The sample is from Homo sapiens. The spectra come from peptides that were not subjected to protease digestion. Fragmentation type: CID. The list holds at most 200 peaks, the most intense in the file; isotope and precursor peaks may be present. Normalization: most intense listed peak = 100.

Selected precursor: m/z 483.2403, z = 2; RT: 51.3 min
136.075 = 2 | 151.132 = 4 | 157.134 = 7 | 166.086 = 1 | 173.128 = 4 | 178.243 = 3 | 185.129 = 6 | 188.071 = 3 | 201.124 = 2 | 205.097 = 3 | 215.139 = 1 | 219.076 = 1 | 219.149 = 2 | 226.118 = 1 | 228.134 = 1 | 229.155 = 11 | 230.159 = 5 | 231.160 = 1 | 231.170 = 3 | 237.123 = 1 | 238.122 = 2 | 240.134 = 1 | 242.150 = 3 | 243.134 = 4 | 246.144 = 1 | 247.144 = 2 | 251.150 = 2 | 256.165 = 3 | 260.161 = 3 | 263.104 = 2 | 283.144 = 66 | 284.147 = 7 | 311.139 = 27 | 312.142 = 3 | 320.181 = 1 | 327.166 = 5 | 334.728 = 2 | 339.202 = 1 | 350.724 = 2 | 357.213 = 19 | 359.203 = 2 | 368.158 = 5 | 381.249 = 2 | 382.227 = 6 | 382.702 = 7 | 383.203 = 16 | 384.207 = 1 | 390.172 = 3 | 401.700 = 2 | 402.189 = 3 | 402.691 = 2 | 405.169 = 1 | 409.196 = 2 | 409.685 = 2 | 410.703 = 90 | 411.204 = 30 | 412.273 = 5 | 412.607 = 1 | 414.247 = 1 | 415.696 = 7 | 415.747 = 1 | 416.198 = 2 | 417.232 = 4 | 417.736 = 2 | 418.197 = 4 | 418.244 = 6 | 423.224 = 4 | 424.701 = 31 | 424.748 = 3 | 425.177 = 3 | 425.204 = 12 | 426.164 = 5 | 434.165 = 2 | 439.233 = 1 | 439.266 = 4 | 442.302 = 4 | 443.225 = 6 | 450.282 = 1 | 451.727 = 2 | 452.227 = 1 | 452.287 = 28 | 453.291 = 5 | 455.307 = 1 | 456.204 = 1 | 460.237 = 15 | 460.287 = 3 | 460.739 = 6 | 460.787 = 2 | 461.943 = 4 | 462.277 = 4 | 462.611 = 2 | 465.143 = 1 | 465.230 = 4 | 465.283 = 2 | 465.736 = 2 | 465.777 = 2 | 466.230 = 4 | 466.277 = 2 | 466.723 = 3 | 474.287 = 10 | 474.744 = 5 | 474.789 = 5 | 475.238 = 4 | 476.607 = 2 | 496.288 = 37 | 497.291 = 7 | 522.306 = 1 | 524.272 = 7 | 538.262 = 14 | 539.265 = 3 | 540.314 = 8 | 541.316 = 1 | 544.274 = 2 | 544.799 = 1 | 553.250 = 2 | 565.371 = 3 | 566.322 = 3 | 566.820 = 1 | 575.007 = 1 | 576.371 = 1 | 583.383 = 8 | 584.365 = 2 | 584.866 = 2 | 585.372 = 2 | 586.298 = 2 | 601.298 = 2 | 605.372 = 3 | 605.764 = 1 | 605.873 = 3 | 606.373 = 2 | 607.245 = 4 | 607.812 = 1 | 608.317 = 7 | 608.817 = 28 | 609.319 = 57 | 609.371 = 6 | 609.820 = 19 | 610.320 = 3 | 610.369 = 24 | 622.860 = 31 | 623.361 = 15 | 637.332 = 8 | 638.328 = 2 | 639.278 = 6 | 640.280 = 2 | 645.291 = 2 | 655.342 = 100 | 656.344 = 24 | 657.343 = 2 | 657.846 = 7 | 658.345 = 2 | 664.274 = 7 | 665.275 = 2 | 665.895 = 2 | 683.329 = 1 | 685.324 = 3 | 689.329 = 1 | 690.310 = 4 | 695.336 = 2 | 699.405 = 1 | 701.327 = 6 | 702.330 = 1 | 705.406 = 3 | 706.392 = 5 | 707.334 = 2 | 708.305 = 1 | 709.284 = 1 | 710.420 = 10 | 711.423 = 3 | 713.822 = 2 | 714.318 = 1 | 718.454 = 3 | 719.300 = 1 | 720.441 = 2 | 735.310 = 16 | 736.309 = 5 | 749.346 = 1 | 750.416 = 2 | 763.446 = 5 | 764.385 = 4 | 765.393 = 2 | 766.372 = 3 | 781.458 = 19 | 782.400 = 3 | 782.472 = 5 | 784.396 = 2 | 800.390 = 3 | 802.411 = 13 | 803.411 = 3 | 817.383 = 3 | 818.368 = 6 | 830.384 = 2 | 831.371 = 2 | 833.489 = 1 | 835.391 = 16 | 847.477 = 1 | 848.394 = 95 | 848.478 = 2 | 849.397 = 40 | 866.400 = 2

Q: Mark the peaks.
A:
ion	m/z
imm Y	136.08
y2+	231.17
a2+	283.14
a2+ 13C	284.15
b2+	311.14
b2+ 13C	312.14
b6++	368.16
b7-H2O++	415.70
b7-H2O++ 13C	416.20
b7++	424.70
int. DTHA	425.18
b7++ 13C	425.20
b3+	426.16
y4+	439.27
y5-H2O+	522.31
y5+	540.31
y5+ 13C	541.32
y6-H2O+	637.33
y6+	655.34
y6+ 13C	656.34
y6+ 13C2	657.34
b5+	664.27
b5+ 13C	665.28
b6+	735.31
b6+ 13C	736.31
y7-H2O+	784.40
y7+	802.41
y7+ 13C	803.41
b7-H2O+	830.38
b7+	848.39
b7+ 13C	849.40

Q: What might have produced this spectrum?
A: YFDTHALV
Certainty: very high, 99%
Next best: -
Probably mixed in: ALATLIHQV, 2+, precursor 483.29. Ions: b2+ 185.13, y2+ 246.14, b3+ 256.17, b4+ 357.21, y3+ 383.20, y4+ 496.29, b6+ 583.38, y5+ 609.37, y6+ 710.42, b7+ 720.44, y7+ 781.46